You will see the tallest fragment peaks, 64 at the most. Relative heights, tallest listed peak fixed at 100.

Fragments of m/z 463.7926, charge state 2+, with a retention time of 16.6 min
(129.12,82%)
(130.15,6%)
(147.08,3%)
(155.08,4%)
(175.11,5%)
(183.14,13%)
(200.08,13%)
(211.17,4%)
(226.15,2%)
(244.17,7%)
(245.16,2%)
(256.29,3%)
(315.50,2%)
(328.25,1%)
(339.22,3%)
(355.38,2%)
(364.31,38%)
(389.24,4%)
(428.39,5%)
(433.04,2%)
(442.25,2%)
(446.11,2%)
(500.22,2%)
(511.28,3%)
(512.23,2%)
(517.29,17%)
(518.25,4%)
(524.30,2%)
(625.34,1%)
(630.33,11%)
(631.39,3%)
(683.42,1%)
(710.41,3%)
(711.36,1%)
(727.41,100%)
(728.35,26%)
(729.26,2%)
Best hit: AKPLQTLR (near certain)
Mods: none
Theoretical neutral mass: 925.5709 Da
Source protein: BTB/POZ domain-containing protein 8 (Btbd8, D3YUB6)
Residues: 696-703
Taxon: Mus musculus
Order not shown by the fragments: T6-L7
Ions assigned:
175.11  y1
183.14  b2-NH3
200.08  b2
364.31  y6 2+
389.24  y3
428.39  y7 2+
517.29  y4
518.25  y4 13C
630.33  y5
631.39  y5 13C
710.41  y6-NH3
711.36  y6-NH3 13C
727.41  y6
728.35  y6 13C

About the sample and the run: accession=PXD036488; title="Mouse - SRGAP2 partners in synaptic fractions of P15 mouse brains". The biological material was derived from Mus musculus. Sample conditions: strain: Swiss; material: brain synaptic membrane fraction; time: postnatal day 15; extract: co-immunoprecipitation, on-bead tryptic digest. Proteins were subjected to digestion with trypsin. Data were collected with HCD fragmentation on Orbitrap Fusion. Fragment tolerance: 0.5 m/z.